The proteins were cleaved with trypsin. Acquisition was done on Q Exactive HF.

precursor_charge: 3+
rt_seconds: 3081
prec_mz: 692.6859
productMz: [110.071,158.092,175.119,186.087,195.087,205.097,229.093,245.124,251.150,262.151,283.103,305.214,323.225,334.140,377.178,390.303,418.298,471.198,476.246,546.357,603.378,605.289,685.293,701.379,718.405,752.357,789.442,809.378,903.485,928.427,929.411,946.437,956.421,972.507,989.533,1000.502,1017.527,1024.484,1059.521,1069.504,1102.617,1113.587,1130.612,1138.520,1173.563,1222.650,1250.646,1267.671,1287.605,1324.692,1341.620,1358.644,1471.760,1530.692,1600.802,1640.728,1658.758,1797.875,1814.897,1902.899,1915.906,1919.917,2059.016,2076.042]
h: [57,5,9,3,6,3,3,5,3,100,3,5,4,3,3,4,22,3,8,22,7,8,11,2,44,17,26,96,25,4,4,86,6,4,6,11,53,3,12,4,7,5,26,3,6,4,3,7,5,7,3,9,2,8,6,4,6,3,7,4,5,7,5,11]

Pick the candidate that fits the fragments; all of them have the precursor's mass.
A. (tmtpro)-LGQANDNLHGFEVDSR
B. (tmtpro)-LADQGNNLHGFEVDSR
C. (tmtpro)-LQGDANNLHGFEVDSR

Choice C ((tmtpro)-LQGDANNLHGFEVDSR).

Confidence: secure
Ion assignments:
262.15	y2
809.38	y7
946.44	y8
110.07	immonium H
1017.53	b7
718.41	b4
789.44	b5
1130.61	b8
903.49	b6
418.30	b1
546.36	b2
752.36	y6
1059.52	y9
1000.50	b7-NH3
2076.04	precursor
1358.64	y12
175.12	y1
1530.69	y14
605.29	y5
476.25	y4
1267.67	b9
603.38	b3
1324.69	b10
1102.62	a8
1814.90	b14
195.09	int HG
989.53	a7
1173.56	y10
1658.76	y15
1600.80	b12
245.12	y2-NH3
1113.59	b8-NH3
305.21	tag ion
158.09	y1-NH3
1287.61	y11
1640.73	y15-H2O
390.30	a1
928.43	y8-H2O
929.41	y8-NH3
1797.88	b14-NH3
1250.65	b9-NH3
334.14	int GFE
377.18	y3
186.09	int QG
229.09	int NN
205.10	int GF
471.20	int HGFE
1341.62	y12-NH3
251.15	int LH
1471.76	b11
701.38	b4-NH3